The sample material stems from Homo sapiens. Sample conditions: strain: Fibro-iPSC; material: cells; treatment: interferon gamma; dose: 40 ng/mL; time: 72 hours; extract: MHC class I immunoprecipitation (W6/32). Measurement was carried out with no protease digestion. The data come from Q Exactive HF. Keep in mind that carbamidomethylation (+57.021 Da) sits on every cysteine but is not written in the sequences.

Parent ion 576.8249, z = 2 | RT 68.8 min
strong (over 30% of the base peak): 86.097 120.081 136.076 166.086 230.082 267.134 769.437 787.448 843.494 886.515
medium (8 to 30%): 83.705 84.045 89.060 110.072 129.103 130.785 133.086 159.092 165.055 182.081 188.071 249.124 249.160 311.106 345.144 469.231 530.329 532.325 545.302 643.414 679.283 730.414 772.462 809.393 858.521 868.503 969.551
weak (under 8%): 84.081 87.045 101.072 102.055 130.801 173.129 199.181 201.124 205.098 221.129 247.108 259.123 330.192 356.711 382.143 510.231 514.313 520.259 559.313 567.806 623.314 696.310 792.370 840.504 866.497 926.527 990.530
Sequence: HPIIAPTGVTF
Conf.: confident, 99%
Modifications: none
Elemental formula: C55H85N13O14
Theoretical neutral mass: 1151.6339 Da
Precursor error: +1.2 ppm
Backbone bonds with an ion: 4 of 10
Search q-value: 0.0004
Protein match: Collagen alpha-2(IV) chain (COL4A2, P08572)
Protein positions: 259-269
Peak annotations: 86.097 imm L/I | 110.072 imm H | 120.081 imm F | 166.086 y1 | 249.124 y2-H2O | 267.134 y2 | 330.192 b3-H2O | 356.711 b7-H2O++ | 514.313 b5-H2O | 532.325 b5 | 769.437 b8-H2O | 787.448 b8 | 858.521 a9 | 868.503 b9-H2O | 886.515 b9 | 969.551 b10-H2O